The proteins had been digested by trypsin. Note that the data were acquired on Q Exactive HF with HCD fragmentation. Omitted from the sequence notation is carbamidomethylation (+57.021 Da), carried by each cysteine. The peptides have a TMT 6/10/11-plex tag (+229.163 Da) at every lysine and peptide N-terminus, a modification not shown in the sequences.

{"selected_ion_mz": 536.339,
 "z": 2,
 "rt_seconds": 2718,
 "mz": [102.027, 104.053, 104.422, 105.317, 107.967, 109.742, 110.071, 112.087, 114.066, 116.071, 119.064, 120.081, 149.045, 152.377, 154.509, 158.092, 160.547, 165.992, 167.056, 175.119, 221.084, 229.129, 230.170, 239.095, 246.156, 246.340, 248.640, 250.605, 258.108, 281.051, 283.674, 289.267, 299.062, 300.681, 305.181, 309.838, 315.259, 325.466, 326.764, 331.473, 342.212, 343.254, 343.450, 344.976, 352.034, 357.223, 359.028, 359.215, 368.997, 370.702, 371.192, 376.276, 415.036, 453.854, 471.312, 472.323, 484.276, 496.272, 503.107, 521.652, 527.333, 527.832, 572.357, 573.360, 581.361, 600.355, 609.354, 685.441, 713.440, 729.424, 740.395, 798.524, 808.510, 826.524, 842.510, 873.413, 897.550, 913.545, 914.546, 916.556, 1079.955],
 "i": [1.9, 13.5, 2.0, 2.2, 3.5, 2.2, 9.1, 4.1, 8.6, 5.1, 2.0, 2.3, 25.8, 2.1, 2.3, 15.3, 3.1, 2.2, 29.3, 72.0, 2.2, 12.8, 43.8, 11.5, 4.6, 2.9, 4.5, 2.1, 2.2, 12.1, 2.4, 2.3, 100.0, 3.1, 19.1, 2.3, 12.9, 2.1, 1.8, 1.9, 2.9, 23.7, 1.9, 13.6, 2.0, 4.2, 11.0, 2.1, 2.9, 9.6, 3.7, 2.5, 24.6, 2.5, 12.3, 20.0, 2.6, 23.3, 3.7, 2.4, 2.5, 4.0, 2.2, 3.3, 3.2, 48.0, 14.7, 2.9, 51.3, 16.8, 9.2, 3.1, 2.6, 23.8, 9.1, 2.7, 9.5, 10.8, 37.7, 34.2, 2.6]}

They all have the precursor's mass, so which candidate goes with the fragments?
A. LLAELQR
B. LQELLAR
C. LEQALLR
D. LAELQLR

Answer: B, LQELLAR.

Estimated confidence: 95%
Assigned peaks: imm R-NH3 112.087, y1-NH3 158.092, y1 175.119, y2-NH3 229.129, tag ion 230.170, y2 246.156, a1 315.259, y3-NH3 342.212, b1 343.254, int. QEL 371.192, b2 471.312, y4 472.323, int. QELL 484.276, precursor-H2O²⁺ 527.333, a3 572.357, b3 600.355, a4 685.441, b4 713.440, y6 729.424, a5 798.524, b5-H2O 808.510, b5 826.524